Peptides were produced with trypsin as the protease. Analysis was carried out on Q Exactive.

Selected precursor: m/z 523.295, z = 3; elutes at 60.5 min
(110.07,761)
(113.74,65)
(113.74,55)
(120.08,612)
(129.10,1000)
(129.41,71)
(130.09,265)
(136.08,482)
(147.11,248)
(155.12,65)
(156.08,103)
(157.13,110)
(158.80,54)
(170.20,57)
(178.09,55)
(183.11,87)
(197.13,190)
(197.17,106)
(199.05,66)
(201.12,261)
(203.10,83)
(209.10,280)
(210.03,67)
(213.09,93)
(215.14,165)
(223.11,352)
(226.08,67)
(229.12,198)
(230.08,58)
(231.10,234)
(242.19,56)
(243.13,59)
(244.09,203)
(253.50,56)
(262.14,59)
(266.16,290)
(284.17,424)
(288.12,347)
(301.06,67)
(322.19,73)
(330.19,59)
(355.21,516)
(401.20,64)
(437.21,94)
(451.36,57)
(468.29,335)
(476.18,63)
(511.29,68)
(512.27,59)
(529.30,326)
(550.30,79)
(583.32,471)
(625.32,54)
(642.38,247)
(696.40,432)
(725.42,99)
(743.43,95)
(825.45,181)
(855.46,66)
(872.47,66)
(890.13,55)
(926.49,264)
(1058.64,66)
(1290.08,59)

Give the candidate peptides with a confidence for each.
{"KLSEALTELDIAHK": "confident"}

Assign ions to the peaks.
mz,ion
147.11,y1
284.17,y2
355.21,y3
468.29,y4
583.32,y5
696.40,y6
825.45,y7
926.49,y8
242.19,b2
529.30,b5
642.38,b6
743.43,b7
872.47,b8
129.10,y1-18
130.09,y1-17
266.16,y2-18
511.29,b5-18
512.27,b5-17
725.42,b7-18
183.11,internal LS-18
197.13,internal LT-18
201.12,internal LS
203.10,internal TE-28
209.10,internal AH
213.09,internal TE-18
215.14,internal LT
229.12,internal LD
231.10,internal TE
243.13,internal EL
288.12,internal SEA
322.19,internal IAH
401.20,internal LSEA
437.21,internal DIAH
110.07,imm(H)

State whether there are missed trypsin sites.
It contains 1, located after K1.

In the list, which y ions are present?
y1, y2, y3, y4, y5, y6, y7 and y8.